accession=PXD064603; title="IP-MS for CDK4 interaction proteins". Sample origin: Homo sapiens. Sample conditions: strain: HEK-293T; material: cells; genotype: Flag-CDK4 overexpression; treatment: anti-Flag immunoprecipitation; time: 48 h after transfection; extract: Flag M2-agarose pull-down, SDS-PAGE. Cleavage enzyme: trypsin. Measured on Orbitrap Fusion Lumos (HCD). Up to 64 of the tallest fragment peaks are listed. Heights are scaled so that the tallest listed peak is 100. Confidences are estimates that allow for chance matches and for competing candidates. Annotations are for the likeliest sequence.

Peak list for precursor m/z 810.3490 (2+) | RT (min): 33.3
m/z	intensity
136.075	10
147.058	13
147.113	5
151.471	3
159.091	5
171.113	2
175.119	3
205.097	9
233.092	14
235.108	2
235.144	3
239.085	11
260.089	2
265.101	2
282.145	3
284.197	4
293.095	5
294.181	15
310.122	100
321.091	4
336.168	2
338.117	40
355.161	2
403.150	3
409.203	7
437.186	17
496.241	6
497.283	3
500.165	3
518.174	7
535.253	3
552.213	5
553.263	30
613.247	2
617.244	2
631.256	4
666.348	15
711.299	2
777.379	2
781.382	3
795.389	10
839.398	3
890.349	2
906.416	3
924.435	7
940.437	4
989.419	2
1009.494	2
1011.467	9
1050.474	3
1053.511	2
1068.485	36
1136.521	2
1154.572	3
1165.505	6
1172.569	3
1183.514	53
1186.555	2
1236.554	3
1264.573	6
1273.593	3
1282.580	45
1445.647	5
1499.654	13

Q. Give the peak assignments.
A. [(147.11, "y1+"), (294.18, "y2+"), (496.24, "y4+"), (553.26, "y5+"), (666.35, "y6+"), (795.39, "y7+"), (924.44, "y8+"), (1011.47, "y9+"), (1068.49, "y10+"), (1183.51, "y11+"), (1282.58, "y12+"), (1445.65, "y13+"), (338.12, "b2+"), (437.19, "b3+"), (552.21, "b4+"), (535.25, "y5-H2O+"), (777.38, "y7-H2O+"), (906.42, "y8-H2O+"), (1050.47, "y10-H2O+"), (1165.51, "y11-H2O+"), (1264.57, "y12-H2O+"), (147.06, "a1+"), (310.12, "a2+"), (171.11, "internal IG"), (260.09, "internal DGS"), (403.15, "internal GSEE"), (136.08, "imm(Y)")]

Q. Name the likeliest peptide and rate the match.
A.
  C[Propionamide]YVDGSEEIGSDFK, 90%